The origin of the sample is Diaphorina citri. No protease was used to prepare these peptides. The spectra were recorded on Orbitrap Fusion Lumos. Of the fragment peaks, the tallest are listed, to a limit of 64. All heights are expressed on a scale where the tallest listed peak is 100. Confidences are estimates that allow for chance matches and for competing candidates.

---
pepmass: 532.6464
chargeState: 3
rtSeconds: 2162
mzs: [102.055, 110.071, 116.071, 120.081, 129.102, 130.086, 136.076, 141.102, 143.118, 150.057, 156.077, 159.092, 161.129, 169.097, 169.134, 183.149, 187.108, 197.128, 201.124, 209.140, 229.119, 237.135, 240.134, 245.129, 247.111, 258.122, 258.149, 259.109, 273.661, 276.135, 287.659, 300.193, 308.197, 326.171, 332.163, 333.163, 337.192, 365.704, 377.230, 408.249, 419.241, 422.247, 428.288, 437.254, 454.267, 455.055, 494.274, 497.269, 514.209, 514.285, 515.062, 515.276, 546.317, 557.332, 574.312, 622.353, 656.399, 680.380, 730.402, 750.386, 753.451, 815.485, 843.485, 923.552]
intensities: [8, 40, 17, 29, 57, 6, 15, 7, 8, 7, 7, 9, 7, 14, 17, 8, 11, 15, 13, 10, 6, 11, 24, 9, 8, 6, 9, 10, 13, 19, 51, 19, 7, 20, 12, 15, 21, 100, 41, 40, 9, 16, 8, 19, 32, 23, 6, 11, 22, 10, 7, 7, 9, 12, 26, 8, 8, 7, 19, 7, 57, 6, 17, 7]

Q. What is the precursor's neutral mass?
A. It comes to 1594.917 Da, via (m/z − 1.00728) × 3.

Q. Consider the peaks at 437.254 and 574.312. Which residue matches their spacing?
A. Peak-to-peak difference 137.058; matches histidine (H), residue mass 137.059.

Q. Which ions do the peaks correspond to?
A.
y3 300.193
y4 428.288
y5 557.332
y6 656.399
y7 753.451
y7^2 377.230
y9 923.552
b2 237.135
b4 437.254
b5 574.312
b5^2 287.659
b6^2 337.192
b7 730.402
b7^2 365.704
b8 843.485
b8^2 422.247
b4-H2O 419.241
a2 209.140
a5 546.317
a8 815.485
int. PA-CO 141.102
int. PA 169.097
int. PV-CO 169.134
int. VS 187.108
int. PV 197.128
int. SL 201.124
int. VE 229.119
int. PVE 326.171
int. PVEK 454.267
int. PVEKPA 622.353
imm. E 102.055
imm. H 110.071

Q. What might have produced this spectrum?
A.
  HVSLHVGIPVEKPAL [almost certain, 99%]

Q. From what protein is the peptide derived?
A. 3-ketoacyl-CoA thiolase, mitochondrial isoform X1 (LOC103514425, A0A1S3DBF4), residues 74 to 88.

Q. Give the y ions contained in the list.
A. y3, y4, y5, y6, y7 and y9.